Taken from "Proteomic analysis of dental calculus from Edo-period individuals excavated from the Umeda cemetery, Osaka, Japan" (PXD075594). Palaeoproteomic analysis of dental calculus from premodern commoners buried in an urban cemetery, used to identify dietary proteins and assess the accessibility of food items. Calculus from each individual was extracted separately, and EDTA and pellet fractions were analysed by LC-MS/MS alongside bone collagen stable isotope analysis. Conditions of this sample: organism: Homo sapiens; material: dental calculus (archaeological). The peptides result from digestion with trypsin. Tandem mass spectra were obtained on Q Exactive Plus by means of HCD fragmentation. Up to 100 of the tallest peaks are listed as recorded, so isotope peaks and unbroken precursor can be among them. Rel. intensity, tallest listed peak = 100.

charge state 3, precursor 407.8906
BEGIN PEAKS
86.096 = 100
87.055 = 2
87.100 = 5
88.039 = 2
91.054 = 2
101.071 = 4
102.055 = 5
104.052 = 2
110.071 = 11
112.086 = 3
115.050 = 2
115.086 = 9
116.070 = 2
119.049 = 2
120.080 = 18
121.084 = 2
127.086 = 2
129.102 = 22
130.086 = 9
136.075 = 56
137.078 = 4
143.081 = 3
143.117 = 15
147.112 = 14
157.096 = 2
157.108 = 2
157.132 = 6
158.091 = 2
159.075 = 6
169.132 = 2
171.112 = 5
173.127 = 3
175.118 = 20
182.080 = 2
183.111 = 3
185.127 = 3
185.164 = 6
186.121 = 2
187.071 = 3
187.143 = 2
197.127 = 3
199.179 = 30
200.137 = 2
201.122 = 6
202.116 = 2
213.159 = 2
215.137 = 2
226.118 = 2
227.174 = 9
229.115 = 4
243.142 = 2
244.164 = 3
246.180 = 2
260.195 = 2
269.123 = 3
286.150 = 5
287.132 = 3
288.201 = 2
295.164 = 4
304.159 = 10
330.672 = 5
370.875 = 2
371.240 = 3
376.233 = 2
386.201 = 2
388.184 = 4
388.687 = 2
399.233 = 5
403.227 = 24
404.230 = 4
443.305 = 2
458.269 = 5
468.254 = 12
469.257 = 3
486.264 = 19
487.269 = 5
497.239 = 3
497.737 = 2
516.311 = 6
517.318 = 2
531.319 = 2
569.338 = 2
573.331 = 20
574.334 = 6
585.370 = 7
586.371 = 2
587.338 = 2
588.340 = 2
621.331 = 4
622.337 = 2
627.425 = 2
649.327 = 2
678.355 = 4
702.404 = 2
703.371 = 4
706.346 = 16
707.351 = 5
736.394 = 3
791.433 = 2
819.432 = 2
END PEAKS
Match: REISYGLVER
Certainty: 99%
Molecular formula: C53H88N16O17
Calculated monoisotopic mass: 1220.6513 Da
Intensity explained: 63%
Measured neutral mass: 1220.650 Da
Order not fixed by the main ion series: R1-E2
Annotated peaks: imm. L/I 86.096, imm. L/I+i 87.100, imm. E 102.055, imm. R-NH3 112.086, imm. Y 136.075, imm. Y+i 137.078, internal-GL-CO 143.117, y1-H2O 157.108, y1-NH3 158.091, internal-GL 171.112, internal-IS-CO 173.127, y1 175.118, internal-IS-H2O 183.111, internal-LV-CO 185.164, internal-IS 201.122, y3^2 202.116, internal-LV 213.159, internal-VE 229.115, b2-NH3 269.123, b2 286.150, y2-NH3 287.132, y2 304.159, a3 371.240, y3-NH3 386.201, b3 399.233, y3 403.227, y3+i 404.230, a4 458.269, b4-H2O 468.254, b4-H2O+i 469.257, b4 486.264, b4+i 487.269, y4 516.311, y4+i 517.318, y5 573.331, y5+i 574.334, a5 621.331, a5+i 622.337, b5 649.327, a6 678.355, b6 706.346, b6+i 707.351, y6 736.394, a7 791.433, b7 819.432